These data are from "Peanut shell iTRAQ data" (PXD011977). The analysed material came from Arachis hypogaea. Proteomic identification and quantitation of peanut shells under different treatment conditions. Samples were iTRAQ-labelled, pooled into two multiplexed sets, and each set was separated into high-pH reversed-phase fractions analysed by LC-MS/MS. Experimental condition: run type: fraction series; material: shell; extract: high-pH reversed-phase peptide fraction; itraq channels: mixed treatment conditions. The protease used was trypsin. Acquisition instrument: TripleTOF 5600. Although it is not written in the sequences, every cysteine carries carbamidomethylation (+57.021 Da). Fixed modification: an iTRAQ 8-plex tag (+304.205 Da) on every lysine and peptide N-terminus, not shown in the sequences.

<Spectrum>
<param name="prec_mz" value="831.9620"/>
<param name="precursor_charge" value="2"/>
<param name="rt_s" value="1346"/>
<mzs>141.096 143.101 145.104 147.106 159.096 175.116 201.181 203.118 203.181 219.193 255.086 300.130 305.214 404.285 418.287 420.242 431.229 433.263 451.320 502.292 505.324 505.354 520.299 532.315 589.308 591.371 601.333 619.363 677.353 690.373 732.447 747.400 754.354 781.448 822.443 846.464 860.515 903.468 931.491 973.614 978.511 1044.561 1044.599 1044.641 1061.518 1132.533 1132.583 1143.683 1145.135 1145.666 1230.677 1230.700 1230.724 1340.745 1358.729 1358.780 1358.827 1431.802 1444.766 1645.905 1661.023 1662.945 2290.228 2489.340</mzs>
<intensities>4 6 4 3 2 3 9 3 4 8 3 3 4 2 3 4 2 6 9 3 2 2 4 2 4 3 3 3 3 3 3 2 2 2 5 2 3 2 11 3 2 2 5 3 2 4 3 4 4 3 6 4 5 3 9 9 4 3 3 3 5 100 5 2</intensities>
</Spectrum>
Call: QSVLGAITSAQQR
Confidence: 0.99
Alternative assignments: n/a
PTMs: only the fixed ones; Calculated mass: 1661.9367 Da; Precursor mass error: -16.4 ppm; Share of listed intensity explained: 18%; Cleavages seen: 9 of 12; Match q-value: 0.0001; Measured neutral mass: 1661.909 Da
Assigned peaks: 175.116 = y1; 431.229 = y3; 433.263 = b1; 502.292 = b2-H2O; 520.299 = b2; 589.308 = y5; 591.371 = a3; 619.363 = b3; 732.447 = b4; 860.515 = b6; 931.491 = y9; 973.614 = b7; 1044.561 = y10; 1143.683 = b9-H2O; 1230.677 = y12